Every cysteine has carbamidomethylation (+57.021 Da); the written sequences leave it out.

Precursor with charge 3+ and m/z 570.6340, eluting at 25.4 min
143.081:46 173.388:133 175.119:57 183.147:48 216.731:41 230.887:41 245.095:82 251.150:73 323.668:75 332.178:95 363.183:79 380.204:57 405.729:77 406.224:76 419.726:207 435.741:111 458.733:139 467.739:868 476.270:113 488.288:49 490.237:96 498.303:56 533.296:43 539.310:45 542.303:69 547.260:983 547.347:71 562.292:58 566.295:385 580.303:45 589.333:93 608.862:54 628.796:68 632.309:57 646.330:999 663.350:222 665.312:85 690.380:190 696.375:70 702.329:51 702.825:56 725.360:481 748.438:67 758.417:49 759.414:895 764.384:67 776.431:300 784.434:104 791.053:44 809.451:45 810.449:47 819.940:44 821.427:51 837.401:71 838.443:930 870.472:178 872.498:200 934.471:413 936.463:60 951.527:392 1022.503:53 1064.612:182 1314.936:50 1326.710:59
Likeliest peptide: IHSVEPIPM[Oxidation]TTIAER 0.99
Elemental formula: C74H124N20O24S
Calculated monoisotopic mass: 1708.8818 Da
Precursor error: -1.0 ppm
Source protein: Tyrosine phenol-lyase (tpl, A0A0D8FQH8)
Protein's organism: Ferrimicrobium acidiphilum
Neutral mass: 1708.880 Da
Order not shown by the fragments: I1-H2, S3-E5, P8-M9, I12-E14
Peak annotations: y1 (175.119); b2 (251.150); b6^2 (332.178); y8-64^2 (435.741); y8-18^2 (458.733); y8^2 (467.739); y4 (488.288); b5 (566.295); y5 (589.333); b6 (663.350); y6 (690.380); a7 (748.438); b7-18 (758.417); b7 (776.431); y8-64 (870.472); y8 (934.471)

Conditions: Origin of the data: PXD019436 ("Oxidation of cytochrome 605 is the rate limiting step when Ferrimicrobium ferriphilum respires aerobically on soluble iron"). Organism(s): Ferrimicrobium acidiphilum DSM 19497. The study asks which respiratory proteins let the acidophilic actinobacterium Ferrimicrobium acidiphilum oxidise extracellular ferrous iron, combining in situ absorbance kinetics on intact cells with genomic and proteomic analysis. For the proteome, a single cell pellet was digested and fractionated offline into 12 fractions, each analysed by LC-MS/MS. Sample details: run type: fraction series; strain: DSM 19497; material: cells; fraction: basic reverse phase fraction 09. The digest was prepared with trypsin. Which instrument and fragmentation? Orbitrap Fusion and HCD.